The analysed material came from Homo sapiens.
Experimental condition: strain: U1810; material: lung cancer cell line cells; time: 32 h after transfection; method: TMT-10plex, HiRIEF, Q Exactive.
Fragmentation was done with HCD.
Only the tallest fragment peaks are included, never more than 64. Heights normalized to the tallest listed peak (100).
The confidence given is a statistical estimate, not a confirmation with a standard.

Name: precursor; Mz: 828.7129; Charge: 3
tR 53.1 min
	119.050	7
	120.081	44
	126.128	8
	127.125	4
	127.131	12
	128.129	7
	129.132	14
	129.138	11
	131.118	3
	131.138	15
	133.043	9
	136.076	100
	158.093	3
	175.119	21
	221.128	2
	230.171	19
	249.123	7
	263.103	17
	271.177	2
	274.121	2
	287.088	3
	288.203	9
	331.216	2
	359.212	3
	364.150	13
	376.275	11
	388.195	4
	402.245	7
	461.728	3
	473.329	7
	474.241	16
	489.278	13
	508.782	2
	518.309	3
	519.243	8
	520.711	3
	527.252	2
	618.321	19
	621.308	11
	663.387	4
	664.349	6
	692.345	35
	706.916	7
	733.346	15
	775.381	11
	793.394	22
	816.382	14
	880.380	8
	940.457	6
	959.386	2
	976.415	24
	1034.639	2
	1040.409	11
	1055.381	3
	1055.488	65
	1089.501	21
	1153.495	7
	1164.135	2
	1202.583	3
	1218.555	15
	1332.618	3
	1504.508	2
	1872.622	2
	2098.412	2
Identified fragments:
ion	m/z
immonium F	120.08
immonium C(cam)	133.04
immonium Y	136.08
y1-17	158.09
y1	175.12
internal-TF-28	221.13
internal-TF	249.12
internal-DF	263.10
y2-17	271.18
internal-LC[+57.0215]	274.12
y2	288.20
internal-TFD	364.15
y3	402.25
y4	489.28
y8(2+)	520.71
y5	618.32
y6	733.35
y7-64	816.38
y7	880.38
y8-64	976.42
y8	1040.41
y9-64	1089.50
y9	1153.50
y10-64	1202.58
Likeliest peptide: TKEDFATFDYILC[+57.0215]M[+15.9949]DESNLR, probability 90%
PTMs: carbamidomethylation on C13 and oxidation on M14
Precursor error: +7.4 ppm
Source protein: Low molecular weight phosphotyrosine protein phosphatase (ACP1, P24666)
Protein positions: 79-98
Taxon: Homo sapiens
Neutral mass: 2483.117 Da
Order taken from the database: T1-I11